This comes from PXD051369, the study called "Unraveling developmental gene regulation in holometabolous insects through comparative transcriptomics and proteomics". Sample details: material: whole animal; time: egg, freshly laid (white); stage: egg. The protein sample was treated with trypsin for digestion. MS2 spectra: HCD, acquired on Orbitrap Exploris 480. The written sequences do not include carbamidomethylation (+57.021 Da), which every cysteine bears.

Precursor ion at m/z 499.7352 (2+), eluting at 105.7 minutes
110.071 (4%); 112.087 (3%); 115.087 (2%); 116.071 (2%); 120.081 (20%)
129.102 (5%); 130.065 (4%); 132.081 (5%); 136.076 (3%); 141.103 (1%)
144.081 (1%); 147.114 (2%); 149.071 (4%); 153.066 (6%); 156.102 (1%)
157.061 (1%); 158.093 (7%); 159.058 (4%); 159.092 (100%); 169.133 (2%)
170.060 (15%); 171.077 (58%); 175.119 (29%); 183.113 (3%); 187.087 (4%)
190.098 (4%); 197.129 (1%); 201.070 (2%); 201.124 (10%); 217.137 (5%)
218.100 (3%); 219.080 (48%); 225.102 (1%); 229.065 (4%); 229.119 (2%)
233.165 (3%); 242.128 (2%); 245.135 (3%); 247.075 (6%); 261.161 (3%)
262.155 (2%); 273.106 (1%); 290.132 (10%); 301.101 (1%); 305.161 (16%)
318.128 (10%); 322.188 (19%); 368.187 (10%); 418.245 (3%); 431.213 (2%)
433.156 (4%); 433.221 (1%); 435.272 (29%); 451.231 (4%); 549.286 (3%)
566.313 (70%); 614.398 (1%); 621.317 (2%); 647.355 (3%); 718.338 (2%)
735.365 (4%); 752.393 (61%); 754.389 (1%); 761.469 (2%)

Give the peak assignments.
159.09 -> W immonium | 566.31 -> y4+ | 752.39 -> y5+ | 219.08 -> a2+ | 435.27 -> y3+ | 175.12 -> y1+ | 120.08 -> F immonium | 322.19 -> y2+ | 305.16 -> y2-NH3+ | 368.19 -> y5-NH3++ | 318.13 -> int MW | 290.13 -> int MW-CO | 158.09 -> y1-NH3+ | 247.08 -> b2+ | 735.37 -> y5-NH3+ | 433.16 -> b3+ | 229.07 -> b2-H2O+ | 418.25 -> y3-NH3+ | 549.29 -> y4-NH3+ | 233.17 -> int IF-CO | 112.09 -> R-NH3 immonium | 261.16 -> int IF | 431.21 -> int WMI

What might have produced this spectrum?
{"DMWMIFR": 0.99}

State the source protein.
Vitellogenin (VG, Q27309), residues 496 to 502; number of other genes with the same peptide: 1.

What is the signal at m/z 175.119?
Peak at m/z 175.119, assigned y1+: the last residue (R), charge 1+.

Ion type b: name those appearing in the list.
b2 and b3.

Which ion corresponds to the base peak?
m/z 159.092 corresponds to W immonium, i.e. the immonium ion of tryptophan.